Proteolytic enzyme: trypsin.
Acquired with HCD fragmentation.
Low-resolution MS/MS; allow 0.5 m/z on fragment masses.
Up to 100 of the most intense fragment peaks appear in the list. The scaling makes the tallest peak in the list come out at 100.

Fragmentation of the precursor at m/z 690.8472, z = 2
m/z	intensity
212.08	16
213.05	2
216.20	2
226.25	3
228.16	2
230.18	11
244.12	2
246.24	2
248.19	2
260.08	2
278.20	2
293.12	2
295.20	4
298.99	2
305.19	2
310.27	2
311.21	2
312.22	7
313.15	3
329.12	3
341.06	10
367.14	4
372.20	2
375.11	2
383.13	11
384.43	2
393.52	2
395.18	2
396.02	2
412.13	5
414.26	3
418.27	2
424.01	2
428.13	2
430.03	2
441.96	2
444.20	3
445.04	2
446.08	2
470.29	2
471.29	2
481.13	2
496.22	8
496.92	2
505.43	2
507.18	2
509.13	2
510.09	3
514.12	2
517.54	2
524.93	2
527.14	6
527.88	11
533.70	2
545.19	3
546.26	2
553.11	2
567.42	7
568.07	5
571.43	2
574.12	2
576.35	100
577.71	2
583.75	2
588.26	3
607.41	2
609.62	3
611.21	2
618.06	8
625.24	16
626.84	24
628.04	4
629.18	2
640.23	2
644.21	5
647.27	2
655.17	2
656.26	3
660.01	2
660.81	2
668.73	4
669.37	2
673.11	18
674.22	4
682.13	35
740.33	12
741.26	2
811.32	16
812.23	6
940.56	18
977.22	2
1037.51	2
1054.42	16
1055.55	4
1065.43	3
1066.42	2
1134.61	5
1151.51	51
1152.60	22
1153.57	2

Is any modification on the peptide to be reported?
Nope.

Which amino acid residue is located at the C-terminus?
Residue: arginine (R).

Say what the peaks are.
y2 312.22
y3 383.13
y4 496.22
y5 625.24
y6 740.33
y7 811.32
y8 940.56
y9 1054.42
y9²⁺ 527.88
y10 1151.51
y10²⁺ 576.35
y11²⁺ 626.84
b2 230.18
b2-H2O 212.08
parent-H2O²⁺ 682.13
y6 M+1 741.26
y7 M+1 812.23
y9 M+1 1055.55
y10 M+1 1152.60

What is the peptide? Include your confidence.
KTPNEADEIAHR - very high

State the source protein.
DEAD-box ATP-dependent RNA helicase CshB (cshB, P54475), residues 391 to 402.

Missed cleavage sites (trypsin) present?
1 missed: after K1.

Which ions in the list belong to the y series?
y2, y3, y4, y5, y6, y7, y8, y9, y10 and y11.